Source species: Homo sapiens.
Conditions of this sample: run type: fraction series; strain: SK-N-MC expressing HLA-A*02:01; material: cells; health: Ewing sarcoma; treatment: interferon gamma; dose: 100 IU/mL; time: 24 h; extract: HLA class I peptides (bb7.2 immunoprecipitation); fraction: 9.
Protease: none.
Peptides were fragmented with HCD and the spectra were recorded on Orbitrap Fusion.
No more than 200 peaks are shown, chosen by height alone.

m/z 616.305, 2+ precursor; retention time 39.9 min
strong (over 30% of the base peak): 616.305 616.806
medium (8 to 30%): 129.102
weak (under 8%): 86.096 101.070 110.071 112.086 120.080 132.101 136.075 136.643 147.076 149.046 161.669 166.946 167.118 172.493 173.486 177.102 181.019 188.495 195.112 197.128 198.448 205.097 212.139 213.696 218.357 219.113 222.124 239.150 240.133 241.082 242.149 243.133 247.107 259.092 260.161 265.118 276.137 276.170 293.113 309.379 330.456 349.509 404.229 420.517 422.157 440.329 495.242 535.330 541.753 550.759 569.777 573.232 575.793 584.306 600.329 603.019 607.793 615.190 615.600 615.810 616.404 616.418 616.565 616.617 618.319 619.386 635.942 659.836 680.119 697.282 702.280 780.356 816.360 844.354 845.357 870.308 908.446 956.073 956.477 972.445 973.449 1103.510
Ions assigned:
132.101 y1+
260.161 y2+
535.330 y4+
956.477 y7+
1103.510 y8+
276.137 b2+
697.282 b5+
844.354 b6+
972.445 b7+
550.759 b8++
242.149 y2-H2O+
243.133 y2-NH3+
212.139 b2-CH4SO+
780.356 b6-CH4SO+
908.446 b7-CH4SO+
541.753 b8-H2O++
816.360 a6+
584.306 precursor-CH4SO++
607.793 precursor-NH3++
616.305 precursor++
404.229 int FKQ
422.157 int YEE
86.096 immonium L/I
101.070 immonium Q
120.080 immonium F
136.075 immonium Y
845.357 b6+ M+1
973.449 b7+ M+1
Ranking:
* KM[Oxidation]YEEFKQL	high, 99%
Share of listed intensity explained: 56% | Bonds covered: 6 of 8 | Taxon: Homo sapiens | Measured neutral mass: 1230.595 Da | Residues the ladder does not order: Y3-E5